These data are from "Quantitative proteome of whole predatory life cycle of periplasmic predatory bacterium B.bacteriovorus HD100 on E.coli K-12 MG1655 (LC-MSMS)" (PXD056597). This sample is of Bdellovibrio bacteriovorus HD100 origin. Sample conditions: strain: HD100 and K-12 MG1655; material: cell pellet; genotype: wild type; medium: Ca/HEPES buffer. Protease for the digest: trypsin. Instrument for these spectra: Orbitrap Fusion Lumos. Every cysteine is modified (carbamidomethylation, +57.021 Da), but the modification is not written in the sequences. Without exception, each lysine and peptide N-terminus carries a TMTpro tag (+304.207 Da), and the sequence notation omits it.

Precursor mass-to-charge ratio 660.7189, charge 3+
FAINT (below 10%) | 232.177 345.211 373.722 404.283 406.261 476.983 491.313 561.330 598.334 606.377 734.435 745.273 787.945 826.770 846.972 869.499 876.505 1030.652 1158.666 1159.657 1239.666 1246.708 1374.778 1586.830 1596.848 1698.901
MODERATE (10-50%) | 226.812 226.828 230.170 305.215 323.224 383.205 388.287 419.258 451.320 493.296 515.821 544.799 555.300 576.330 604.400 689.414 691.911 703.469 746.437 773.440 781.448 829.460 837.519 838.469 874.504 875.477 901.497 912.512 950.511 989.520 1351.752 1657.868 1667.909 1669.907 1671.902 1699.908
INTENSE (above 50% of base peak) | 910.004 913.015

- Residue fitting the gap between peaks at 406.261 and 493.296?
  Taking the difference yields 87.035, in agreement with serine (S), residue mass 87.032.

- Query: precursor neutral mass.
  It comes to 1979.135 Da, via (m/z − 1.00728) × 3.

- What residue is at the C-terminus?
  Arginine, R.

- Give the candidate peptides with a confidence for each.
  TSLQTDKYFIR
Reliability: 0.99

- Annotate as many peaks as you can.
  intact tag = 305.215, b1 = 406.261, b2 = 493.296, y5 2+ = 515.821, y4 = 598.334, b3 = 606.377, b7 2+ = 691.911, b4 = 734.435, b8 2+ = 773.440, y10 2+ = 787.945, b9-NH3 2+ = 838.469, b9 2+ = 846.972, b6 = 950.511, y7 = 1246.708, y8 = 1374.778

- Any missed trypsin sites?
  Missed cleavage count: 1; located after K7.

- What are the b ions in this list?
  b1, b2, b3, b4, b6, b7, b8 and b9.